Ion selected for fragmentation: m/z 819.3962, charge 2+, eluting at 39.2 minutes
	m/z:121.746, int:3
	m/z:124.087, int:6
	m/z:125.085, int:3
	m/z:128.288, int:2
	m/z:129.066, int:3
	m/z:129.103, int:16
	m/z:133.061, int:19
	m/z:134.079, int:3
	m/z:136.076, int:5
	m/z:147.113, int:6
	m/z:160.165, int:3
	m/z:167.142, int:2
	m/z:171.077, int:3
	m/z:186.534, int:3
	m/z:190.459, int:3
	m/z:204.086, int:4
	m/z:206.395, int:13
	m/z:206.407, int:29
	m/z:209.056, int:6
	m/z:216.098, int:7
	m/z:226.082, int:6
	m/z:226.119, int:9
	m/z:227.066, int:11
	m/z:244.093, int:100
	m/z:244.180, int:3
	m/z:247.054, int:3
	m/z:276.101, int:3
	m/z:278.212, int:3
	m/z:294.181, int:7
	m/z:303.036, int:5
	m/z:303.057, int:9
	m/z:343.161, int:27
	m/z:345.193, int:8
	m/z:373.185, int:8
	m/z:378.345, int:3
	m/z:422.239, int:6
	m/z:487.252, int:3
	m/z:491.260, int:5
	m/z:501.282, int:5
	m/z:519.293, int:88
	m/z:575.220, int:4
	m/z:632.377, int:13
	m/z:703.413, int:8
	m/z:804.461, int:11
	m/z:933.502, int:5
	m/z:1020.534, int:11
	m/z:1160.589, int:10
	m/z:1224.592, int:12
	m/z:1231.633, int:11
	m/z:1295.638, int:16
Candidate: DQVAGM[Oxidation]SETALPGAFK
Confidence: 0.99
Modified residues: oxidation on M6
Molecular formula: C70H112N18O25S
Theoretical neutral mass: 1636.7767 Da
Precursor mass error: +0.7 ppm
Bonds covered: 12 of 15
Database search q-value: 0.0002
Protein: Myosin-9 (MYH9, P35579)
Residues: 622-637
Measured neutral mass: 1636.778 Da
Peptide ends: one end was not made by the enzyme
Order not shown by the fragments: D1-Q2, G5-M6, G13-A14
Fragment matches:
ion	m/z
int AG	129.066
y1-H2O	129.103
y1	147.113
a2	216.098
b2-H2O	226.082
int PGA	226.119
b2-NH3	227.066
b2	244.093
int AGM[Oxidation]	276.101
y2	294.181
b3	343.161
int PGAF	373.185
y4	422.239
y5	519.293
y6	632.377
y7	703.413
y8	804.461
y9	933.502
y10	1020.534
y12-CH4SO	1160.589
y12	1224.592
y13-CH4SO	1231.633
y13	1295.638

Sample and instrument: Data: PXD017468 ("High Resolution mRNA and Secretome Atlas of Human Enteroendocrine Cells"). Origin (species): Homo sapiens. Human gut organoids were induced to form enteroendocrine cells by transient NEUROG3 expression to map the hormones and peptides these cells secrete. Conditioned media from forskolin-stimulated organoids were split by a 10 kDa filter, and the endogenous peptide filtrate was analysed by LC-MS. Ileal enteroendocrine organoid secretomes are compared with control organoids in triplicate. Conditioned medium collected 24 h after 10 µM forskolin stimulation; 10 kDa filtrate peptides desalted by C18 and SCX STAGE tips; nano-LC on Poroshell C18 (95 min gradient), Orbitrap HF-X, data-dependent top-15 HCD. Sample details: material: organoid conditioned medium; treatment: forskolin; dose: 10 µM; time: 24 h secretion after 5 days differentiation; extract: 10 kDa filtrate, endogenous peptides. The proteins were cleaved with trypsin. The spectra were recorded with HCD fragmentation.